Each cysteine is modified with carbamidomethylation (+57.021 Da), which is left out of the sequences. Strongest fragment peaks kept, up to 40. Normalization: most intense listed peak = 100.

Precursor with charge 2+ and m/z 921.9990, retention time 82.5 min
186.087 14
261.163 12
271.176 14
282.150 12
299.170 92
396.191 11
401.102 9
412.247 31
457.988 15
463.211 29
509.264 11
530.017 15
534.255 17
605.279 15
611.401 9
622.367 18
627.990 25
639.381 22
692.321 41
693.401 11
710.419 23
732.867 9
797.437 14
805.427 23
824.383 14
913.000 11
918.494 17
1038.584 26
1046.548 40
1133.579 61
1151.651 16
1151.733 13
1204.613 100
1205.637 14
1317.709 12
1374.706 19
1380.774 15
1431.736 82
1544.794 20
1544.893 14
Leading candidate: NALIGGIASGALISAASDNK (0.99)
Mods: none | Chemical formula: C78H135N23O28 | Theoretical neutral mass: 1841.9847 Da | Mass error: -0.7 ppm | Matched intensity: 74% | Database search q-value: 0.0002 | Measured neutral mass: 1841.983 Da
Fragment annotation: 1204.613 (y13) | 299.170 (b3) | 1431.736 (y16) | 1133.579 (y12) | 692.321 (y7) | 1046.548 (y11) | 463.211 (y4) | 1038.584 (b12) | 710.419 (b8) | 639.381 (b7) | 1374.706 (y15) | 622.367 (b7-17) | 918.494 (y9) | 534.255 (y5) | 605.279 (y6) | 1380.774 (b16) | 271.176 (a3) | 797.437 (b9) | 186.087 (b2) | 282.150 (b3-17) | 1317.709 (y14) | 913.000 (prec-18^2) | 509.264 (b6-17) | 693.401 (b8-17)

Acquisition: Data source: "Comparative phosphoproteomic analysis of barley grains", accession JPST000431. Conditions of this sample: organism: Hordeum vulgare; material: seed embryo; extract: phosphopeptide enrichment (HAMMOC). The proteins underwent trypsin digestion. Data acquired on TripleTOF 5600.